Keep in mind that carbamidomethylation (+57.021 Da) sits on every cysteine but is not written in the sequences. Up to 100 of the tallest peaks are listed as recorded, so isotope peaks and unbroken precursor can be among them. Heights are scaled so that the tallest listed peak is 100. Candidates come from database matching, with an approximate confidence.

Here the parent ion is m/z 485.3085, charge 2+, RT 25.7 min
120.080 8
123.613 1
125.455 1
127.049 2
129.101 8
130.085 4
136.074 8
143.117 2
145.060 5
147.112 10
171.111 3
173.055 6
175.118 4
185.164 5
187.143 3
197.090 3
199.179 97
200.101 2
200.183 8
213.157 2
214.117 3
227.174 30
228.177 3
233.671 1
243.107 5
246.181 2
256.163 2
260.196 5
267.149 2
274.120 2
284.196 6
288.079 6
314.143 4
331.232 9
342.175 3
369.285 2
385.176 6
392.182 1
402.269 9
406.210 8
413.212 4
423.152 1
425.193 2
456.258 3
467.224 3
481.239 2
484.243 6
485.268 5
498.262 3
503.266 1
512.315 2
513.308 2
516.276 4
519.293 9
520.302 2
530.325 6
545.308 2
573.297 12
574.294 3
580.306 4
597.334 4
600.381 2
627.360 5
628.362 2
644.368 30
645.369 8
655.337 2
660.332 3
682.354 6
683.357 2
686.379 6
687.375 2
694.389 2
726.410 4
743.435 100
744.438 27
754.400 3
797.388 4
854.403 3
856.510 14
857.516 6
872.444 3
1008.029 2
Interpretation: LIVNQAALK 99%
Modifications: none
Calculated monoisotopic mass: 968.6019 Da
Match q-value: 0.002
Precursor neutral mass: 968.602 Da
Order not shown by the fragments: none
What each peak is: 129.101 (y1-H2O) | 130.085 (y1-NH3) | 147.112 (y1) | 185.164 (internal IV-CO) | 199.179 (a2) | 200.101 (internal QA) | 200.183 (a2 isotope) | 213.157 (internal IV) | 214.117 (internal VN) | 227.174 (b2) | 228.177 (b2 isotope) | 243.107 (internal NQ) | 256.163 (internal AAL) | 260.196 (y2) | 314.143 (internal NQA) | 331.232 (y3) | 342.175 (internal VNQ) | 402.269 (y4) | 413.212 (internal VNQA) | 530.325 (y5) | 644.368 (y6) | 645.369 (y6 isotope) | 726.410 (y7-NH3) | 743.435 (y7) | 744.438 (y7 isotope)

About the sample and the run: The digestion used trypsin. Note that the data were acquired on Orbitrap Exploris 480 with HCD fragmentation.